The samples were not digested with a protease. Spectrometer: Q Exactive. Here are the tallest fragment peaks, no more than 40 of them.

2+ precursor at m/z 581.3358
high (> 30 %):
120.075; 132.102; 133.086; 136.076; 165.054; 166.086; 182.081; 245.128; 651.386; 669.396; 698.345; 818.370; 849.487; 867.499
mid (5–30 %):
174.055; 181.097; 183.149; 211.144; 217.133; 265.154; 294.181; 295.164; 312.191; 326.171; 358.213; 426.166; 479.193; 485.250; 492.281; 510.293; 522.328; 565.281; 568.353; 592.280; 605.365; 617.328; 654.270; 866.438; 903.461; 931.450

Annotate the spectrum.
{"immonium Y": 136.076, "y1": 182.081, "a2": 217.133, "b2": 245.128, "int(PLT-18)": 294.181, "y2": 295.164, "int(PLT)": 312.191, "b3": 358.213, "int(PLTPT)": 510.293, "int(PLPLT)": 522.328, "b5": 568.353, "b6-18": 651.386, "b6": 669.396, "b8-18": 849.487, "b8": 867.499}

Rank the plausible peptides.
FPLPLTPTLY, probability 98%

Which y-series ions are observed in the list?
y1 and y2.

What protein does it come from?
UDP-N-acetylglucosamine transferase subunit ALG13 (ALG13, Q9NP73), residues 193 to 202.

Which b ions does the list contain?
b2, b3, b5, b6 and b8.

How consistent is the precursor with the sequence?
That is an error of +7.7 ppm, since the calculated m/z is 581.3314.